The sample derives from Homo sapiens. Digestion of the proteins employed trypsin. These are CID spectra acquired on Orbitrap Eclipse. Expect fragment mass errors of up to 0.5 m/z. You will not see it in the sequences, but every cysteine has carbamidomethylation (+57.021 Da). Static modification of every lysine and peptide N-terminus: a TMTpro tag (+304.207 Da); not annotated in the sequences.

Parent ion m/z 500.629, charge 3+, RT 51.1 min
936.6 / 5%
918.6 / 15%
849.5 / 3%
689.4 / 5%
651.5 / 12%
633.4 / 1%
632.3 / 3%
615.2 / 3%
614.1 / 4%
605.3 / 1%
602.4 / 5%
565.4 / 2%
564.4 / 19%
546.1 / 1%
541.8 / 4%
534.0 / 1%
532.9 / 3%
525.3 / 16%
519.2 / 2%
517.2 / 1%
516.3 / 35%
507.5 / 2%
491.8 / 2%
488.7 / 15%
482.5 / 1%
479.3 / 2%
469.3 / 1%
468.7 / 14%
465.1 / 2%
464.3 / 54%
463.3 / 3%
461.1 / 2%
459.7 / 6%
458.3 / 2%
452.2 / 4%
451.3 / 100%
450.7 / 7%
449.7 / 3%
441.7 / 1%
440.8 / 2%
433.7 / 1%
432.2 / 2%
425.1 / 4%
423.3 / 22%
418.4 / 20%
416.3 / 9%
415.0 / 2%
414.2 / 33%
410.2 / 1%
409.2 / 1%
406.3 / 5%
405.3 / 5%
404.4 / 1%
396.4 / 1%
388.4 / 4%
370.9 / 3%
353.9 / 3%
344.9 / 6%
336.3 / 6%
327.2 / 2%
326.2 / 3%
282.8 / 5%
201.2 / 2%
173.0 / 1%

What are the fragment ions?
y1	451.3
b7-H2O^2+	516.3
b1	418.4
y2	564.4
b7^2+	525.3
b6-H2O	918.6
b6^2+	468.7
y3	651.5
b5-H2O^2+	416.3
b4-H2O^2+	336.3
b6-H2O^2+	459.7
b6	936.6
y4^2+	406.3
y2^2+	282.8
b4	689.4
b3	602.4
y1 isotope	452.2
y7^2+	541.8
b5	849.5
y2 isotope	565.4

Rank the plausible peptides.
IPSSCSLK
P(correct): 0.99
Could also be: -

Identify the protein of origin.
Mothers against decapentaplegic homolog 5 (SMAD5, Q99717), residues 374 to 381.

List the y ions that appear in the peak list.
y1, y2, y3, y4 and y7.

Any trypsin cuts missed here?
Count: 0.

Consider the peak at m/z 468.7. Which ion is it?
Ion b6^2+ is the peak at m/z 468.7: the first 6 residues (IPSSCS), charge 2+.